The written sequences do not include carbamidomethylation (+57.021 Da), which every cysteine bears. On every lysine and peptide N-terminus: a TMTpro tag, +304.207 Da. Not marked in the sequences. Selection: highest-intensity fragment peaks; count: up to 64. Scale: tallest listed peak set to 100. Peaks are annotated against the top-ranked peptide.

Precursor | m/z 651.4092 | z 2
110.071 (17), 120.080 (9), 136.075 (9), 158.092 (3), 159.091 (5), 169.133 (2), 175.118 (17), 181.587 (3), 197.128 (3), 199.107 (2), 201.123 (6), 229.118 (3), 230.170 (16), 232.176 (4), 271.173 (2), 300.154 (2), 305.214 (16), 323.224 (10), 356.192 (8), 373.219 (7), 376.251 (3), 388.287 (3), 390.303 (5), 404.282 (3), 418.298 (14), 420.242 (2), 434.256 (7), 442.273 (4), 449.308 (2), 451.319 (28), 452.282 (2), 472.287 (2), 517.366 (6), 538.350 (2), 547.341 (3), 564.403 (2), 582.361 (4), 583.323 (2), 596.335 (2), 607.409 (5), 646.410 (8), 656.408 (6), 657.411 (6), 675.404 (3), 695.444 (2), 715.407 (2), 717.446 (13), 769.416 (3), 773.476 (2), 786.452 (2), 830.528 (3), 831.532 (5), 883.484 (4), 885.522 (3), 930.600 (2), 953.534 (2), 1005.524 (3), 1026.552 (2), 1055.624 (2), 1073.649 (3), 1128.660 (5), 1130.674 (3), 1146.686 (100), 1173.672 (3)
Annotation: y1-NH3 = 158.092 | y1 = 175.118 | int. VEA = 300.154 | cleaved tag = 305.214 | y3-NH3 = 356.192 | y3 = 373.219 | a1 = 390.303 | b1 = 418.298 | y4 = 472.287 | b2 = 517.366 | b3 = 646.410 | y6 = 656.408 | b4 = 717.446 | b5 = 830.528
Sequence: LVEALVPTR
Confidence: very strong
Lower-ranked matches: none found
Calculated monoisotopic mass: 1300.8039 Da
Precursor mass error: -0.1 ppm
Precursor neutral mass: 1300.804 Da
Order taken from the database: P7-T8

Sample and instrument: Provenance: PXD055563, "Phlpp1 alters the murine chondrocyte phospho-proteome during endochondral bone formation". Organism(s): Mus musculus. Conditions of this sample: material: chondrocytes; extract: total protein (unenriched); fraction: 02. Digestion protease: trypsin. Recorded on Orbitrap Fusion Lumos.